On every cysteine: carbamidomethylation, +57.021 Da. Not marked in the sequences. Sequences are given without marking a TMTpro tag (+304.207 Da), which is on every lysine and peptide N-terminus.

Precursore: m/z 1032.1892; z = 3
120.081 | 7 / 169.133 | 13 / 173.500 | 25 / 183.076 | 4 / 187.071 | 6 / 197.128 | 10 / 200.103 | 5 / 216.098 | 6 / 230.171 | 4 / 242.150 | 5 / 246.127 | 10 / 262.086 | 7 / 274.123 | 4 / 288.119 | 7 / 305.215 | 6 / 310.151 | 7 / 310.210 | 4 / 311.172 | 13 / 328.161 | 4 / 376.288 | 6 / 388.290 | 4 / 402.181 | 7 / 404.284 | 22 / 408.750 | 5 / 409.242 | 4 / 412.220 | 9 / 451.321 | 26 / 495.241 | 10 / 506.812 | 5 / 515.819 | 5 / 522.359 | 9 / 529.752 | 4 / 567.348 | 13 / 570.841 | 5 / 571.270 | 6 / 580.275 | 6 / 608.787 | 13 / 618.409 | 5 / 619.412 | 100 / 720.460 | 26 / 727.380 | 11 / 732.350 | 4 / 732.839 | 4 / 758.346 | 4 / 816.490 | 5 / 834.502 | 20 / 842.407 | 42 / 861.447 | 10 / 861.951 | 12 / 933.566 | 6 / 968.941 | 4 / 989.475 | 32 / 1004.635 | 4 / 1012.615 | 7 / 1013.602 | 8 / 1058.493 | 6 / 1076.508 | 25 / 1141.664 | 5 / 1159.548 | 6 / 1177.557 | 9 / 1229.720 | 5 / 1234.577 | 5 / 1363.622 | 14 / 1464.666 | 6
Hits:
* VYCDFSTGETCIQAQPVNTPAK (prob. 0.99)
Modifications: only the fixed ones
Formula: C122[13C]14H214N30[15N]4O43S2
Bond coverage: 18 of 21
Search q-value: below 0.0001
Organism: Mus musculus
Measured neutral mass: 3093.546 Da
Order not fixed by the main ion series: C11-Q13, A14-Q15
Interpreted peaks:
- y1, 451.321
- y2, 522.359
- y3, 619.412
- y3++, 310.210
- y4, 720.460
- y5, 834.502
- y6, 933.566
- y7++, 515.819
- y9, 1229.720
- b1, 404.284
- b2, 567.348
- b3, 727.380
- b4, 842.407
- b5, 989.475
- b6, 1076.508
- b7, 1177.557
- b8, 1234.577
- b9, 1363.622
- b10, 1464.666
- y5-H2O, 816.490
- y5-H2O++, 408.750
- y5-NH3++, 409.242
- y7-H2O, 1012.615
- y7-NH3, 1013.602
- y7-H2O++, 506.812
- y8-NH3, 1141.664
- y8-H2O++, 570.841
- b6-H2O, 1058.493
- b7-H2O, 1159.548
- a1, 376.288
- int(PV-CO), 169.133
- int(GE), 187.071
- int(PV), 197.128
- int(QA), 200.103
- int(NT), 216.098
- int(IQ), 242.150
- int(CI-CO), 246.127
- int(TC), 262.086
- int(CI), 274.123
- int(TGE), 288.119
- int(PVN), 311.172
- int(QAQ), 328.161
- int(CIQ), 402.181
- int(PVNT), 412.220
- imm F, 120.081
- whole tag, 305.215

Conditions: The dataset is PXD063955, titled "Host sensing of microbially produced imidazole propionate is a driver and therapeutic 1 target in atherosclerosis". The biological material was derived from Mus musculus. The sample was digested using trypsin. Acquisition details: instrument Orbitrap Fusion, fragmentation HCD.